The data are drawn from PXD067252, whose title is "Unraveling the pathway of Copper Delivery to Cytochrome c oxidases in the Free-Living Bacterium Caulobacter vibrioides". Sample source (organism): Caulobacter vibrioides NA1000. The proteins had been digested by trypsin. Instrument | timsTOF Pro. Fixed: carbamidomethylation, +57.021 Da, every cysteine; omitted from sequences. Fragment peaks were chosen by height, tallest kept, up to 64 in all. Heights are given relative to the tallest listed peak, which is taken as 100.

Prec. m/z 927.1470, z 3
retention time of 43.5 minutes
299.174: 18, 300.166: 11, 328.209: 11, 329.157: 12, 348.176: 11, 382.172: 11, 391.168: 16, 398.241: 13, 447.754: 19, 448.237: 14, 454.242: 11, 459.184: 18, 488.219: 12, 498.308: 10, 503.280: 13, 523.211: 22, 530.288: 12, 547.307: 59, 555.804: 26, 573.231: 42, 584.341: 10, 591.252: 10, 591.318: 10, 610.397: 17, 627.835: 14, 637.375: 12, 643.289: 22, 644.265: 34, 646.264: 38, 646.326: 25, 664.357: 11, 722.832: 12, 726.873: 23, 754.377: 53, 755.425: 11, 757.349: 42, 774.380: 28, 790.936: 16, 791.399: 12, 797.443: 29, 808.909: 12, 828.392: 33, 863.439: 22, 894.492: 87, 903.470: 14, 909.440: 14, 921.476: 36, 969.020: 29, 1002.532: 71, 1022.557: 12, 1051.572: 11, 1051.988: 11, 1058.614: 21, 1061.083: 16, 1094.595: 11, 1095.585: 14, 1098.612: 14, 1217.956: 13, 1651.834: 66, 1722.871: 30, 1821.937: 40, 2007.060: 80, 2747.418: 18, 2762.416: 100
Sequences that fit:
  QAFENAIALVAAAGGSTNAQPHIVAMAR: 90%
Error: -1.6 ppm
Cleavages seen: 11 of 27
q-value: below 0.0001
Source protein: D-xylonate dehydratase (xylD, Q9A9Z2)
Protein's organism: Caulobacter vibrioides
Neutral mass: 2778.419 Da
What each peak is: 299.174 [NAI internal], 329.157 [b3-H2O], 447.754 [y8²⁺], 448.237 [y4], 459.184 [b4-NH3], 547.307 [y5], 573.231 [b5-NH3], 643.289 [b6-H2O], 644.265 [b6-NH3], 646.326 [y12-NH3²⁺], 726.873 [y14²⁺], 757.349 [b7-NH3], 774.380 [b7], 797.443 [y7], 828.392 [b8-NH3], 894.492 [y8], 921.476 [precursor-NH3³⁺], 1022.557 [y9], 1051.572 [y22-NH3²⁺], 1095.585 [y23²⁺], 1651.834 [y17], 1722.871 [y18], 1821.937 [y19]